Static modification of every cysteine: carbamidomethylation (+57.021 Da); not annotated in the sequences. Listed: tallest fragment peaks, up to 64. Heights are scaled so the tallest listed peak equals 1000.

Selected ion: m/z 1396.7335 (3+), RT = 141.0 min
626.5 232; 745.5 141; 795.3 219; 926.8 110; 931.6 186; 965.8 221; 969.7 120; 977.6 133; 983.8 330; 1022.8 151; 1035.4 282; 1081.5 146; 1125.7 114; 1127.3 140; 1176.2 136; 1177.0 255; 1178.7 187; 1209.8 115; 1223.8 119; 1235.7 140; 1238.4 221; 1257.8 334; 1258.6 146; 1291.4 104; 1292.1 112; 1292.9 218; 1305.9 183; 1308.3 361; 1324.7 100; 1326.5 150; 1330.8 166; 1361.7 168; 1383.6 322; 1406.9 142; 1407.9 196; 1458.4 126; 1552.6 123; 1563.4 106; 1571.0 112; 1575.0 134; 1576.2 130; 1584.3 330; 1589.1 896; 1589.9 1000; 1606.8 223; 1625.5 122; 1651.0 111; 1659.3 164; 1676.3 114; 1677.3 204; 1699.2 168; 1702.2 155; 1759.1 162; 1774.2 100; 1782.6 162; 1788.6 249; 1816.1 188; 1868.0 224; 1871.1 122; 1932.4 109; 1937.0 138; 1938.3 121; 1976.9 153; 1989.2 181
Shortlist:
#1 NVLGLEGAHSAELDPATPYPIIDLLPEQK(+8)DIEDLGGTLR(+10) [80%]
Observed mass: 4187.179 Da
Peak labels:
y9	983.8
y14	1589.1
y14++	795.3
y20++	1127.3
b12	1178.7
b14	1406.9
b16	1575.0
b31-H2O++	1651.0
y6 or b6	626.5
y17++ or y9-H2O	965.8
y14 13C	1589.9

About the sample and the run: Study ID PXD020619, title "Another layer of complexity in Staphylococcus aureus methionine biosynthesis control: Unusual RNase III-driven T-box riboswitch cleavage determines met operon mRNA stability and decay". The sample was sourced from Staphylococcus aureus subsp. aureus str. Newman. The digest was prepared with trypsin. Fragment ions were generated by CID. MS2 resolution: low (0.5 m/z tolerance).